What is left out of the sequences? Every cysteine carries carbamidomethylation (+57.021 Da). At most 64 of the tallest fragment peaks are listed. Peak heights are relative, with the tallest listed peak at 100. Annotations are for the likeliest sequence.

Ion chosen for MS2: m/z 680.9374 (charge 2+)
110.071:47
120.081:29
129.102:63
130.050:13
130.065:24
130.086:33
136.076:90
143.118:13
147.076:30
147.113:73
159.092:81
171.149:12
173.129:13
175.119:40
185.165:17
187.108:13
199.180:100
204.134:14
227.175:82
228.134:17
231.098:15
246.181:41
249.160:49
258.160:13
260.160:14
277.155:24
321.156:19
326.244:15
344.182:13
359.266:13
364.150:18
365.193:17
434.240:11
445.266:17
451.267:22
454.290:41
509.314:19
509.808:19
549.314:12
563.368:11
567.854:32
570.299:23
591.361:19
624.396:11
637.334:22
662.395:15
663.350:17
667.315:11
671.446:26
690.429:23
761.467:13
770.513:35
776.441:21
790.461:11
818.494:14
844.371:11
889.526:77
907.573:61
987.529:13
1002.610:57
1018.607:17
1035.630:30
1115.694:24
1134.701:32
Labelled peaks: 199.180 a2 | 227.175 b2 | 889.526 b8 | 147.113 y1 | 129.102 y1-H2O | 907.573 y8 | 1002.610 b9 | 110.071 H immonium | 246.181 y2 | 454.290 y8²⁺ | 770.513 y7 | 130.086 y1-NH3 | 567.854 y10²⁺ | 1134.701 y10 | 1035.630 y9 | 671.446 y6 | 1115.694 b10 | 690.429 b6 | 509.808 y9-NH3²⁺ | 591.361 b5 | 365.193 int. VQH | 228.134 int. VQ | 445.266 b8²⁺ | 1018.607 y9-NH3 | 326.244 b3 | 818.494 b7 | 359.266 y3 | 563.368 a5 | 624.396 y11²⁺
Suggested sequence: LIVQHVQALLVK (99%)
Modifications: none
Elemental formula: C64H113N17O15
Precursor error: +0.0 ppm
Bond coverage: 11 of 11
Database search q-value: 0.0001
Observed mass: 1359.860 Da
Order not fixed by the main ion series: none

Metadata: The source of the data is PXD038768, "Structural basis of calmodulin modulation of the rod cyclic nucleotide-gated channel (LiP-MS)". The sample was prepared from Bos taurus. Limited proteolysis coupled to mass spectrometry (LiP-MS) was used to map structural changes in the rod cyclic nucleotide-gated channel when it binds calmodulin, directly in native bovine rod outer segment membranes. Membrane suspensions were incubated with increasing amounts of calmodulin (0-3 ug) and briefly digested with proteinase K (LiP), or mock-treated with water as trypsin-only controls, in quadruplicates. Conditions of this sample: material: rod outer segment membranes. Peptides were produced with trypsin as the protease. Data were collected with HCD fragmentation on Orbitrap Exploris 480.